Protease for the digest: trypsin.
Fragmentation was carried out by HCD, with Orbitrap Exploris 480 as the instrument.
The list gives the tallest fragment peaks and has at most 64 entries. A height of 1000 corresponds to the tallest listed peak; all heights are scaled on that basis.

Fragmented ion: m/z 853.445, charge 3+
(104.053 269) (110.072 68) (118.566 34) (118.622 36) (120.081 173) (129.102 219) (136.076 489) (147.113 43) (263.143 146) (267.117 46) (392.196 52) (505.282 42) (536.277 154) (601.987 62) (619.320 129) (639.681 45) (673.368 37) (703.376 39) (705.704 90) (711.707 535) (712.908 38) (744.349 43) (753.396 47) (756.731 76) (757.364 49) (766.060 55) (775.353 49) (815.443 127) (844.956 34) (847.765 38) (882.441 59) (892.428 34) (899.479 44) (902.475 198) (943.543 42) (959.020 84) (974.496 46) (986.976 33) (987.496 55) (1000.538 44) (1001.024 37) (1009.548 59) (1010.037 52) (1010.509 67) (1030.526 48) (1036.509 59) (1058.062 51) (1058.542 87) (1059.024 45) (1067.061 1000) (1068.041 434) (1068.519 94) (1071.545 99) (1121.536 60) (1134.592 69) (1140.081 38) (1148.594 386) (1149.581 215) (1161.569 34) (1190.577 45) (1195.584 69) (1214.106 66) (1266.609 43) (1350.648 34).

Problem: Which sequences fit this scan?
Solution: RIYGEPVKPLRDYTDLTDYML, very strong

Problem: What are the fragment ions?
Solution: {"y2 +ML": 263.143, "b5": 619.320, "b7 +PV": 815.443, "b8 +K": 943.543, "b12²⁺": 712.908, "b14²⁺ +YT": 844.956, "b15²⁺ +D": 902.475, "b16²⁺ +L": 959.020, "b17²⁺ +T": 1009.548, "b18²⁺ +D": 1067.061, "b19²⁺ +Y": 1148.594, "b20²⁺ +M": 1214.106, "b17-H2O²⁺": 1000.538, "b17-NH3²⁺": 1001.024, "b18-H2O²⁺": 1058.062, "b18-NH3²⁺": 1058.542, "b19-NH3²⁺": 1140.081, "p-NH3³⁺": 847.765, "imm. M": 104.053, "imm. Y": 136.076}
Likely interfering peptide: SSATAEDLPDASFAGQQETFLNMK (3+, m/z 853.40): y1 147.113, y3 392.196, y4 505.282, y6 753.396, b8 775.353, y7 882.441, y10 1195.584